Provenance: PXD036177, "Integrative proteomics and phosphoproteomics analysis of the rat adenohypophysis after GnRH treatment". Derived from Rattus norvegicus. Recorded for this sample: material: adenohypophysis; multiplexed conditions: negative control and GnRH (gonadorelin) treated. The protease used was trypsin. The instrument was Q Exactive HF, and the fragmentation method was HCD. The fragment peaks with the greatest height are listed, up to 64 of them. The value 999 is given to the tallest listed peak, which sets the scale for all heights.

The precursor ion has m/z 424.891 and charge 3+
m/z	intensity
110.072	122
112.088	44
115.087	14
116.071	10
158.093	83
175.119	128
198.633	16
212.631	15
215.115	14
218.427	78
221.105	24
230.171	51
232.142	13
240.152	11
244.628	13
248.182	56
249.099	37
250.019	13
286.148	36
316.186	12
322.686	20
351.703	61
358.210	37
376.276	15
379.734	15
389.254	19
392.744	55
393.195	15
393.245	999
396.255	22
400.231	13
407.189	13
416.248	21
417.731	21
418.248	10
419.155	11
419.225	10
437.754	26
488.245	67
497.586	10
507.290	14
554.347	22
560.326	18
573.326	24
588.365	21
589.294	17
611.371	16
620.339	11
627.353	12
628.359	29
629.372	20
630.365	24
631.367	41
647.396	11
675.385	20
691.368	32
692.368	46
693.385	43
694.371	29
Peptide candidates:
- [+229.1629]-GHM[+15.9949]LTPSER | 0.95
Chemical formula: C50[13C]4H90N15[15N]O17S
Theoretical neutral mass: 1271.6495 Da
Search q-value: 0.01
Source protein: Propionyl-CoA carboxylase alpha chain, mitochondrial (Pcca, P14882)
Order not fixed by the main ion series: G1-H2, P6-E8
Matched peaks: 110.072 -> imm. H, 112.088 -> imm. R-NH3, 158.093 -> y1-NH3, 175.119 -> y1, 212.631 -> b2^2, 230.171 -> cleaved tag, 244.628 -> y4^2, 286.148 -> b3^2, 396.255 -> a2, 488.245 -> y4, 507.290 -> b3-CH4SO, 589.294 -> y5